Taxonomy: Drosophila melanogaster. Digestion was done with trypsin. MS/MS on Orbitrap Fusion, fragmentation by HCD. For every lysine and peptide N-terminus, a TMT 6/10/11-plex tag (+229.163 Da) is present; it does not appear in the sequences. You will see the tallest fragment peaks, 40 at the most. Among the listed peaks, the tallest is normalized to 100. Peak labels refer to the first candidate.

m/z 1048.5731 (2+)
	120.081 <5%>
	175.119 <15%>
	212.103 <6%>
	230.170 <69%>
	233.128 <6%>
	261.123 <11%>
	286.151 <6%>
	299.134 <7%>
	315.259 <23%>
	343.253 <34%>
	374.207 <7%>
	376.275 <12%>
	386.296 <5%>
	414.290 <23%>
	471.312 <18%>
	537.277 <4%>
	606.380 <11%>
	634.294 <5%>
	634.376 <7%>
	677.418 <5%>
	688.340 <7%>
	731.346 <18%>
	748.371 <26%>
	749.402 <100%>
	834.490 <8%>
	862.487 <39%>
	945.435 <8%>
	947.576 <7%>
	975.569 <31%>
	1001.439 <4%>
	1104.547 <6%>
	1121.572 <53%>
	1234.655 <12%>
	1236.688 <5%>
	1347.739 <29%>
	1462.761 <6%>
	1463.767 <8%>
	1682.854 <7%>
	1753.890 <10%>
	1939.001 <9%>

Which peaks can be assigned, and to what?
Imm-F 120.081
y1+ 175.119
internal PN 212.103
tag ion 230.170
internal PY-CO 233.128
internal PY 261.123
y2-NH3+ 286.151
internal PNS 299.134
a1+ 315.259
b1+ 343.253
internal IPY 374.207
a2+ 386.296
b2+ 414.290
b3+ 471.312
y4+ 537.277
a4+ 606.380
y5-NH3+ 634.294
b4+ 634.376
y6-NH3+ 731.346
y6+ 748.371
b5+ 749.402
a6+ 834.490
b6+ 862.487
a7+ 947.576
b7+ 975.569
y9-NH3+ 1104.547
y9+ 1121.572
y10+ 1234.655
y11+ 1347.739
y12+ 1462.761
y12+ M+1 1463.767
y14+ 1682.854
y15+ 1753.890

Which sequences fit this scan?
LAGYDIIPYIPNSFQR (0.99)

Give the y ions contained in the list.
y1, y4, y6, y9, y10, y11, y12, y14 and y15.

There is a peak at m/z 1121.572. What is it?
The peak at m/z 1121.572 is the ion y9+, which here means the last 9 residues (PYIPNSFQR), charge 1+.